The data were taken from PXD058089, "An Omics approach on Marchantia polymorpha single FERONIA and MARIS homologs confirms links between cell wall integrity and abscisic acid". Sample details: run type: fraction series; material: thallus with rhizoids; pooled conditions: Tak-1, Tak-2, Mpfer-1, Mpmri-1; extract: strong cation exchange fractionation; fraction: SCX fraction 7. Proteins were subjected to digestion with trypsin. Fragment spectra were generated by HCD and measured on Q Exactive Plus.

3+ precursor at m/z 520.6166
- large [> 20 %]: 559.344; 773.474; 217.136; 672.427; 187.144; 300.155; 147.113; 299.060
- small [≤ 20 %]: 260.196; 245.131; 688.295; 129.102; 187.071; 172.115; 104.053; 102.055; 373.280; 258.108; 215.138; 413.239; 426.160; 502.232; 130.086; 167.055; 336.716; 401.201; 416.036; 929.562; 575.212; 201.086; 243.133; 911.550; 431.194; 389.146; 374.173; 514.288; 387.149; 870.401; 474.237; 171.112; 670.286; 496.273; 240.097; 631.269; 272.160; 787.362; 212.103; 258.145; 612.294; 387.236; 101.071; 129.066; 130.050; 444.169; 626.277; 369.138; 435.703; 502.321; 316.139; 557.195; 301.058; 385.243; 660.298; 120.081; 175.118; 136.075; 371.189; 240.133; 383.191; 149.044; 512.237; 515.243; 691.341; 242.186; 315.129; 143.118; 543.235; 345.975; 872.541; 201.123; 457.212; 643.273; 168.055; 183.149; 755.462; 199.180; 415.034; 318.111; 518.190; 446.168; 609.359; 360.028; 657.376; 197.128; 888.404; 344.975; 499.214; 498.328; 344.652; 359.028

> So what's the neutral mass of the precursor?
Computed: 1558.828 Da. Method: (m/z − 1.00728) × 3.

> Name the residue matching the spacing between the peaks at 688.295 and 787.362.
gap=99.067; residue=valine (V); residue mass=99.068

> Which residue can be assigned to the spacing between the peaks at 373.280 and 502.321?
Gap 129.041: glutamate (E), residue mass 129.043.

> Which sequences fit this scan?
MIEGAEGVTLGELLK, 99%

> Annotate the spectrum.
y_1 +K at 147.113, y_2 +L at 260.196, y_3 +L at 373.280, y_3²⁺ at 187.144, y_4 +E at 502.321, y_5 +G at 559.344, y_6 +L at 672.427, y_6²⁺ at 336.716, y_7 +T at 773.474, y_8 +V at 872.541, y_9 +G at 929.562, b_2 +MI at 245.131, b_3 +E at 374.173, b_4 +G at 431.194, b_5 +A at 502.232, b_6 +E at 631.269, b_7 +G at 688.295, b_8 +V at 787.362, b_9 +T at 888.404, y_1-H2O at 129.102, y_1-NH3 at 130.086, y_2-H2O at 242.186, y_7-H2O at 755.462, y_9-H2O at 911.550, b_7-H2O at 670.286, b_9-H2O at 870.401, a_2 at 217.136, a_5 at 474.237, a_7 at 660.298, int. GA-CO at 101.071, int. GA at 129.066, int. LG-CO at 143.118, int. LG at 171.112, int. EG at 187.071, int. TL-H2O at 197.128, int. AE at 201.086, int. VT at 201.123, int. TL at 215.138, int. EGA-H2O at 240.097, int. GVT-H2O at 240.133, int. IE at 243.133, int. EGA at 258.108, int. GVT at 258.145, int. TLG at 272.160, int. IEG at 300.155, int. GAEG at 315.129, int. IEGA at 371.189, int. EGAE at 387.149, int. TLGE at 401.201, int. LGEL at 413.239, imm E at 102.055, imm M at 104.053